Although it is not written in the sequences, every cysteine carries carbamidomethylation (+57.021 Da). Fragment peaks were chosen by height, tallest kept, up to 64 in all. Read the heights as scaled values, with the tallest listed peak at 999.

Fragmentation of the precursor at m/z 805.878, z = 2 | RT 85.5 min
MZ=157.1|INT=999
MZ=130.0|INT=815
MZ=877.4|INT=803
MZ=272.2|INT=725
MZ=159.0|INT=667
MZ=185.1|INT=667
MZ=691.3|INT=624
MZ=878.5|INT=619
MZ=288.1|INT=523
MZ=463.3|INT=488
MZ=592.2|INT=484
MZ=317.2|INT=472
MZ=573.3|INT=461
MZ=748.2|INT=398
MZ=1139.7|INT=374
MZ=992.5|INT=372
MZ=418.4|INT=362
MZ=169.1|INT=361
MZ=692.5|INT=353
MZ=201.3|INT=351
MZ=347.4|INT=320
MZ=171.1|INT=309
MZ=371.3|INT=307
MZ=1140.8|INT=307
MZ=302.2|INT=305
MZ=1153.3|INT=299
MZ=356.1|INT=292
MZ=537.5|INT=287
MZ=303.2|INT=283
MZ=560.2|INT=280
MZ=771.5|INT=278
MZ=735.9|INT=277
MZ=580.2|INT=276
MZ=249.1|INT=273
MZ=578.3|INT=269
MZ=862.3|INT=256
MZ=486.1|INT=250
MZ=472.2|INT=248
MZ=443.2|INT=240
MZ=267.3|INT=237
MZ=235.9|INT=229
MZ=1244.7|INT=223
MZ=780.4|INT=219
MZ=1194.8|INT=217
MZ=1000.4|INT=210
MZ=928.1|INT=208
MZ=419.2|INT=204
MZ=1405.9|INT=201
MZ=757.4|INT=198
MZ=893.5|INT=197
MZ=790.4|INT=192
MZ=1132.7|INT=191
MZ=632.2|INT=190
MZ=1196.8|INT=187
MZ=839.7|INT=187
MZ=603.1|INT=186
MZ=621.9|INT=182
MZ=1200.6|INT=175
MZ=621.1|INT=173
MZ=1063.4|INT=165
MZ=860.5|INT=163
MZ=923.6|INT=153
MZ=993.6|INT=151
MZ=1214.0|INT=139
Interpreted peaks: 303.2 (y3 +GVK); 463.3 (y4 +C); 592.2 (y5 +E); 691.3 (y6 +V); 877.4 (y7 +W); 992.5 (y8 +D); 1139.7 (y9 +F); 185.1 (b2 +AL); 272.2 (b3 +S); 472.2 (b5 +AE); 860.5 (y7-NH3); 157.1 (a2); 159.0 (Imm-W); 993.6 (y8 13C); 1140.8 (y9 13C)
Candidates:
* ALSAEFDWVECGVK [firm, 99%]
Modified residues: only the fixed ones
Theoretical neutral mass: 1609.7446 Da
Explained intensity: 35%
Bond coverage: 9 of 13
Protein match: Family with sequence similarity 234 member A (fam234a, A0A8M1PZ20)
Protein positions: 143-156
Precursor neutral mass: 1609.741 Da
Stretches of unproven order: A1-L2, A4-E5, G12-K14

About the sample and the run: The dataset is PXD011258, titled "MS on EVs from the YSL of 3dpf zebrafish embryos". The biological source of the sample is Danio rerio. The digest was prepared with trypsin. Spectra from LTQ Orbitrap, fragmentation method HCD. Fragment tolerance: 0.5 m/z.